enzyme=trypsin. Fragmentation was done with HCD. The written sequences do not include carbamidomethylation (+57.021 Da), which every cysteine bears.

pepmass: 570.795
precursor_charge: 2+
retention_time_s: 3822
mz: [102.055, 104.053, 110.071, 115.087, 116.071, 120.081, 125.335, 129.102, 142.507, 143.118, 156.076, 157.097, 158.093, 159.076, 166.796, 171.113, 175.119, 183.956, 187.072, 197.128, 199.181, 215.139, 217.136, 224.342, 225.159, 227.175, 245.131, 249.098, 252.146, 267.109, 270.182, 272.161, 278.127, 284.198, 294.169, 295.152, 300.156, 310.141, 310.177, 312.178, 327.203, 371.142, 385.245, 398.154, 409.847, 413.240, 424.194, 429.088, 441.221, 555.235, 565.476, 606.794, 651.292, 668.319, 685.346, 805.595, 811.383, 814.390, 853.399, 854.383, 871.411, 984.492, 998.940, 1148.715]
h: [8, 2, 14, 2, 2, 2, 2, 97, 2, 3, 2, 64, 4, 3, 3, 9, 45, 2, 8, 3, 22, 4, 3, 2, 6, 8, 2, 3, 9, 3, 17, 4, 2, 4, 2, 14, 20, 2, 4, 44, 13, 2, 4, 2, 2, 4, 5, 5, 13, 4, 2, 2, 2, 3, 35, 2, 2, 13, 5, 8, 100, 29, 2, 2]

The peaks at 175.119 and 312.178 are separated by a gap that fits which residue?
The gap is 137.059, which matches histidine (H), residue mass 137.059.

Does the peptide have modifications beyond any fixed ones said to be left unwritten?
Yes, report carbamylation on the N-terminus.

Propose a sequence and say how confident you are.
[Carbamyl]-LLGEIMEHR, very strong

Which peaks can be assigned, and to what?
immonium E at 102.055, immonium M at 104.053, immonium H at 110.071, a1 at 129.102, internal LG-CO at 143.118, b1 at 157.097, y1-NH3 at 158.093, internal GE-CO at 159.076, internal LG at 171.113, y1 at 175.119, internal GE at 187.072, internal IM-CO at 217.136, internal IM at 245.131, internal EH-H2O at 249.098, internal EH at 267.109, b2 at 270.182, y2-H2O at 294.169, y2-NH3 at 295.152, internal LGE at 300.156, y2 at 312.178, b3 at 327.203, internal LGEI at 413.240, y3-NH3 at 424.194, y3 at 441.221, y4-NH3 at 555.235, y5-NH3 at 668.319, y5 at 685.346, y6 at 814.390, y7-H2O at 853.399, y7-NH3 at 854.383, y7 at 871.411, y8 at 984.492